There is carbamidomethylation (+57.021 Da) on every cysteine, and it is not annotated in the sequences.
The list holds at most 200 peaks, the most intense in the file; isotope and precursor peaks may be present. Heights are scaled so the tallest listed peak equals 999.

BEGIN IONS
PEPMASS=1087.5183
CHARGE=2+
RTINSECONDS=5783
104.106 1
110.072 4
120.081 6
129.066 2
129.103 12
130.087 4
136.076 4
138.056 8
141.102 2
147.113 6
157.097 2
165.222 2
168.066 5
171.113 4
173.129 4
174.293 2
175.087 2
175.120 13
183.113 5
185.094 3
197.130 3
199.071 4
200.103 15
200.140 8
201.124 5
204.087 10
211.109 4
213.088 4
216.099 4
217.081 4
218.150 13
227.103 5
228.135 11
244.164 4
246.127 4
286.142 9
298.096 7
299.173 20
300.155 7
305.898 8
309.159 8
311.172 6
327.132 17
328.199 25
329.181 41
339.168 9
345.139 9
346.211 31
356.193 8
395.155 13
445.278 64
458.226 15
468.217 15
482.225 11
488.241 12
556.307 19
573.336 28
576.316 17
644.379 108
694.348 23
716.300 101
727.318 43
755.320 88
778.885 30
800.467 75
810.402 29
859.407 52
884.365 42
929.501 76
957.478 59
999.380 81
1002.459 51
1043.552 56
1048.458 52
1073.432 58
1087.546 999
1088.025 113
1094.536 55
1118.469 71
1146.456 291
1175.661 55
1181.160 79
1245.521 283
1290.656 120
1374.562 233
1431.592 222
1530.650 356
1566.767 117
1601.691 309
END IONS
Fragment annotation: Imm-H = 110.072, Imm-F = 120.081, b2 = 129.066, y1-H2O = 129.103, y1-NH3 = 130.087, y1 = 147.113, internal GV = 157.097, internal VA = 171.113, internal SE-H2O = 199.071, internal AQ = 200.103, y2-H2O = 200.140, y2-NH3 = 201.124, b3 = 216.099, internal SE = 217.081, y2 = 218.150, internal QV = 228.135, internal VEG = 286.142, internal CH = 298.096, internal VAQ = 299.173, b4-H2O = 327.132, y3-H2O = 328.199, y3-NH3 = 329.181, b4 = 345.139, y3 = 346.211, internal QVQ = 356.193, y4 = 445.278, b5 = 458.226, y5-NH3 = 556.307, y5 = 573.336, y6 = 644.379, b13++ = 716.300, a7 = 727.318, b7 = 755.320, y14++ = 778.885, y8 = 800.467, b8 = 884.365, y9 = 929.501, b9 = 999.380, b10 = 1146.456, y11 = 1175.661, b11 = 1245.521, y12 = 1290.656, b12 = 1374.562, b13 = 1431.592, b14 = 1530.650, b15 = 1601.691
What it could be: {"GASELCHEDFVEGVAQVQAK": "very strong, 99%"}
Intensity explained: 59% | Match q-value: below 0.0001 | From protein: 26S protease regulatory subunit 6a, putative (BN1205_007470, A0A125YWY4) | Residues: 399-418 | Protein's organism: Toxoplasma gondii | Neutral mass: 2173.022 Da | Residues the ladder does not order: G1-A2

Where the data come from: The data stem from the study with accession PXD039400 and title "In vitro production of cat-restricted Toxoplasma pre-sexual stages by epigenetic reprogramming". The study's record names Homo sapiens and Toxoplasma gondii RH. Sample conditions: strain: RH AP2XII-1 mAID / AP2XI-2 mAID; material: infected human foreskin fibroblast cells; genotype: AP2XII-1 and AP2XI-2 conditional double knockdown (auxin-inducible degron); treatment: indole-3-acetic acid (AP2 depletion); time: 48 h; medium: DMEM with 10% fetal bovine serum. Enzyme: trypsin. These spectra were measured on Q Exactive HF.